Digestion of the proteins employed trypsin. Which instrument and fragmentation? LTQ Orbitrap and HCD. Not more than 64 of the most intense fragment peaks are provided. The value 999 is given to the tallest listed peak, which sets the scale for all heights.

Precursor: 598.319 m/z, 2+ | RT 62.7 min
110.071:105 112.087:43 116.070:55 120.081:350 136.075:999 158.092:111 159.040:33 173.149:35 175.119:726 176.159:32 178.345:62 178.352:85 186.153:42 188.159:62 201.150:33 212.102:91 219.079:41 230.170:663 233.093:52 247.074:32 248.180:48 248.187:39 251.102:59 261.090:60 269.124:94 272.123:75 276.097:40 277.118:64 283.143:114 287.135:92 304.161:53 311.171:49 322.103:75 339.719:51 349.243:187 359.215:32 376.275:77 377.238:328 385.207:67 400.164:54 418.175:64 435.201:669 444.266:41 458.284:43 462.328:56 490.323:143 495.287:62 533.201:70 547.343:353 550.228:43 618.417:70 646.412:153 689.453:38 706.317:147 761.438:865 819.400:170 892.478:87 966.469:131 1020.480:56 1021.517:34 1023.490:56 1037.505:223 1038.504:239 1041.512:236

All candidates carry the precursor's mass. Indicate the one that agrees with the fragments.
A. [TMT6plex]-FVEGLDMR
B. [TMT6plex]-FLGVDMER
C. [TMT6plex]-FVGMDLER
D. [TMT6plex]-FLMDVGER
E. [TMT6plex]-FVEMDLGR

B, i.e. [TMT6plex]-FLGVDMER. Matched b and y ions per candidate: 4 for A, 13 for B, 6 for C, 8 for D and 4 for E.

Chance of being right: 99%
Interpreted peaks: 761.44 b5; 175.12 y1; 435.20 y3; 230.17 tag ion; 547.34 b3; 120.08 imm. F; 377.24 b1; 349.24 a1; 819.40 y7; 646.41 b4; 706.32 y6; 490.32 b2; 158.09 y1-NH3; 287.14 y2-NH3; 892.48 b6; 272.12 internal GVD; 533.20 y4-NH3; 618.42 a4; 385.21 internal LGVD; 418.18 y3-NH3; 261.09 internal ME; 462.33 a2; 304.16 y2; 233.09 internal ME-CO; 550.23 y4; 112.09 imm. R-NH3; 219.08 internal DM-CO; 1021.52 b7; 247.07 internal DM